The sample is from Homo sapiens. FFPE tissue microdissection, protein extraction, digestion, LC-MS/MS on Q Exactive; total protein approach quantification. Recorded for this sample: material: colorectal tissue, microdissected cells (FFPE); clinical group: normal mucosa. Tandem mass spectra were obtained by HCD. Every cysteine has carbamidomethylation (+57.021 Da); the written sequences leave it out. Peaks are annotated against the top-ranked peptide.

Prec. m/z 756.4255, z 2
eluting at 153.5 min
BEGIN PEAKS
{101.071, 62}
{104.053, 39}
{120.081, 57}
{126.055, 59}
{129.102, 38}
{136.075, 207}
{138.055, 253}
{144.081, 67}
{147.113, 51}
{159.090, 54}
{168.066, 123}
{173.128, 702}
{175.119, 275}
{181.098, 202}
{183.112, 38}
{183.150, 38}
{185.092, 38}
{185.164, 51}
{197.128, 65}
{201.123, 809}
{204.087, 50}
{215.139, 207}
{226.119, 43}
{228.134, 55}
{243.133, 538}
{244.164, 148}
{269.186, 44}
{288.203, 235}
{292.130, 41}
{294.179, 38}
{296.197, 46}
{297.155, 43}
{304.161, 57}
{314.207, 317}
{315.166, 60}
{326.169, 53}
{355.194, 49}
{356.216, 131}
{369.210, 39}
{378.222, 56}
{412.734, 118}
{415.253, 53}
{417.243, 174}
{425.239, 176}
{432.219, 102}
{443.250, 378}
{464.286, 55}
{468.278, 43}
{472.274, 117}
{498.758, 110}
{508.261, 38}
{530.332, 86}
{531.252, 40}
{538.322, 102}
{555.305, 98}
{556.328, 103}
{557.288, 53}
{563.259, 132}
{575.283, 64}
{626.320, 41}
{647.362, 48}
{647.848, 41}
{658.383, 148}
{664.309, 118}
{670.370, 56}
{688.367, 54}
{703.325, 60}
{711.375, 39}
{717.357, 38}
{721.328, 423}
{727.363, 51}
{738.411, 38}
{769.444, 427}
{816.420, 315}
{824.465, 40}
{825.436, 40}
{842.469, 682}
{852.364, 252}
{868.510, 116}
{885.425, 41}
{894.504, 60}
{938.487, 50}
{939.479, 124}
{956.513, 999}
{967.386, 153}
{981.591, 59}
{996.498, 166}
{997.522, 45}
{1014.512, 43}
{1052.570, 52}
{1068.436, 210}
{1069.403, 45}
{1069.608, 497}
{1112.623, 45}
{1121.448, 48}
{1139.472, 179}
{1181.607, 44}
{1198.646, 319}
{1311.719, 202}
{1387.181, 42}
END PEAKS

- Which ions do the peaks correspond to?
  a2 at 173.128, y1 at 175.119, b2-18 at 183.112, int(SP) at 185.092, b2 at 201.123, int(LE-28) at 215.139, int(PGA) at 226.119, int(LN) at 228.134, int(LE) at 243.133, y2 at 288.203, b3-18 at 296.197, int(LNS-18) at 297.155, b3 at 314.207, int(LNS) at 315.166, int(LEL) at 356.216, y7^2 at 378.222, y8-18^2 at 412.734, a4 at 415.253, y3 at 417.243, b4-18 at 425.239, b4 at 443.250, y4 at 530.332, b5-18 at 538.322, b5 at 556.328, y12-18^2 at 647.362, y12-17^2 at 647.848, y6 at 658.383, b6 at 670.370, y7-17 at 738.411, y8-18 at 824.465, y8-17 at 825.436, y8 at 842.469, y9-17 at 939.479, y9 at 956.513, y10-17 at 1052.570, y10 at 1069.608, y11-17 at 1181.607, y11 at 1198.646, y12 at 1311.719

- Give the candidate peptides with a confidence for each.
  {"TVLELNSPGAIELR": "99%"}

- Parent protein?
  11-beta-hydroxysteroid dehydrogenase type 2 (HSD11B2, P80365), residues 112 to 125.

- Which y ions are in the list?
  y1, y2, y3, y4, y6, y7, y8, y9, y10, y11 and y12.

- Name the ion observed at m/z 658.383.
  m/z 658.383, ion y6, the last 6 residues (GAIELR), charge 1+.

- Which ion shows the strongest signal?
  The signal at m/z 956.513 corresponds to y9, namely the last 9 residues (NSPGAIELR), charge 1+.